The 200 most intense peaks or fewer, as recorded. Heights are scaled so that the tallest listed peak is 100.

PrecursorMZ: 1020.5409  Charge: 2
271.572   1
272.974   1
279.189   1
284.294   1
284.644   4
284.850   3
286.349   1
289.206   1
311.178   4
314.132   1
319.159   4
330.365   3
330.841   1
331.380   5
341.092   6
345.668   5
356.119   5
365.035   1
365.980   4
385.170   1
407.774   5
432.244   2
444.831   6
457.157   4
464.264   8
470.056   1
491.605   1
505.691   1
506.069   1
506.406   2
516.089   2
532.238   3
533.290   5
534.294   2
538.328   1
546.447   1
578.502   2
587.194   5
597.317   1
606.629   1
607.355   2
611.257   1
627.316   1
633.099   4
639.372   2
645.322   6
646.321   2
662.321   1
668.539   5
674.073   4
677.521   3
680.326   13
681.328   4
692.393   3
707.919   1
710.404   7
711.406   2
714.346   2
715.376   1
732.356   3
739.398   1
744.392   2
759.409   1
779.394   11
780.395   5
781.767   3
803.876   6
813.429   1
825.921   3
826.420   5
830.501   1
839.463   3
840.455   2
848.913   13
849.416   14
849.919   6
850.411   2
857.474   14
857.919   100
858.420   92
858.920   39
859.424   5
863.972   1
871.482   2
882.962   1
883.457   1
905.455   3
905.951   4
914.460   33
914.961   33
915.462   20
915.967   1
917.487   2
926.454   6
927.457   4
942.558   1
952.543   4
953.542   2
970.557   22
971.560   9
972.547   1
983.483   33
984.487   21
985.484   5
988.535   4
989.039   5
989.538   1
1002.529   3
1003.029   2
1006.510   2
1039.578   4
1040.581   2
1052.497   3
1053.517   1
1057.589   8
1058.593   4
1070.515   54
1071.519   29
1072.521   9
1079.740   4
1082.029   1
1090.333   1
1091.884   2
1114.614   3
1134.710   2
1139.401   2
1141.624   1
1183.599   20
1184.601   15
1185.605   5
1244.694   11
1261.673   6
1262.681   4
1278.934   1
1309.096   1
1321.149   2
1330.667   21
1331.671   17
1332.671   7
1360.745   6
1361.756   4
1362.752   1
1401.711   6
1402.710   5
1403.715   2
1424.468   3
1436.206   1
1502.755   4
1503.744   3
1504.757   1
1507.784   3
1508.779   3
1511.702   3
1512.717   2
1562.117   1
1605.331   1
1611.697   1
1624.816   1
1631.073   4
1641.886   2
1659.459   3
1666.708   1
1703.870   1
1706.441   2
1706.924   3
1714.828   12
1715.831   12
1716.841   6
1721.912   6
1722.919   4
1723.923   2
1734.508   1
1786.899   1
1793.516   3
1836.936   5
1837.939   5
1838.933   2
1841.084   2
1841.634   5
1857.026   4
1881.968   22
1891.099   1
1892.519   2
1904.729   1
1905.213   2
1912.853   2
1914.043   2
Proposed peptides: {"VLLPDTAFISGFVM(ox)TLDGK": "very strong"}
Molecular formula: C94H150N20O28S | Theoretical neutral mass: 2039.0649 Da | Error: +1.1 ppm | Bond coverage: 15 of 18 | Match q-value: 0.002 | Precursor neutral mass: 2039.067 Da
Matched peaks: 314.132 -> internal-PDT; 319.159 -> y3; 385.170 -> internal-PDTA; 432.244 -> y4; 532.238 -> internal-PDTAF; 533.290 -> y5; 534.294 -> y5 M+1; 639.372 -> b6; 645.322 -> internal-PDTAFI; 646.321 -> internal-PDTAFI M+1; 662.321 -> y6-H2O; 680.326 -> y6; 681.328 -> y6 M+1; 692.393 -> b7-H2O; 710.404 -> b7; 711.406 -> b7 M+1; 779.394 -> y7; 780.395 -> y7 M+1; 825.921 -> y16-CH4SO^2+; 826.420 -> y16-CH4SO^2+ M+1; 839.463 -> b8-H2O; 848.913 -> y16-H2O^2+; 849.416 -> y16-H2O^2+ M+1; 849.919 -> y16-H2O^2+ M+2; 857.474 -> b8; 857.919 -> y16^2+; 858.420 -> y16^2+ M+1; 858.920 -> y16^2+ M+2; 859.424 -> y16^2+ M+3; 905.455 -> y17-H2O^2+; 905.951 -> y17-H2O^2+ M+1; 914.460 -> y17^2+; 914.961 -> y17^2+ M+1; 915.462 -> y17^2+ M+2; 915.967 -> y17^2+ M+3; 926.454 -> y8; 927.457 -> y8 M+1; 942.558 -> a9; 952.543 -> b9-H2O; 953.542 -> b9-H2O M+1; 970.557 -> b9; 971.560 -> b9 M+1; 983.483 -> y9; 984.487 -> y9 M+1; 985.484 -> y9 M+2; 988.535 -> prec-CH4SO^2+; 989.039 -> prec-CH4SO^2+ M+1; 989.538 -> prec-CH4SO^2+ M+2; 1006.510 -> y10-CH4SO; 1039.578 -> b10-H2O; 1040.581 -> b10-H2O M+1; 1052.497 -> y10-H2O; 1057.589 -> b10; 1058.593 -> b10 M+1; 1070.515 -> y10; 1071.519 -> y10 M+1; 1072.521 -> y10 M+2; 1114.614 -> b11; 1183.599 -> y11; 1184.601 -> y11 M+1; 1185.605 -> y11 M+2; 1261.673 -> b12; 1262.681 -> b12 M+1; 1330.667 -> y12; 1331.671 -> y12 M+1; 1332.671 -> y12 M+2; 1360.745 -> b13; 1361.756 -> b13 M+1; 1362.752 -> b13 M+2; 1401.711 -> y13; 1402.710 -> y13 M+1; 1403.715 -> y13 M+2; 1502.755 -> y14; 1507.784 -> b14; 1508.779 -> b14 M+1; 1714.828 -> y16; 1715.831 -> y16 M+1; 1716.841 -> y16 M+2; 1721.912 -> b16; 1722.919 -> b16 M+1; 1723.923 -> b16 M+2; 1836.936 -> b17; 1837.939 -> b17 M+1; 1838.933 -> b17 M+2

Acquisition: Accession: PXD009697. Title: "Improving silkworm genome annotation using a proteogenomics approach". Species sampled: Bombyx mori. Proteins extracted, separated by SDS-PAGE, in-gel digested; peptides analysed by shotgun nanoflow LC-MS/MS on an Ettan MDLC system coupled to an LTQ-Orbitrap. Digest: trypsin. Instrument | LTQ Orbitrap.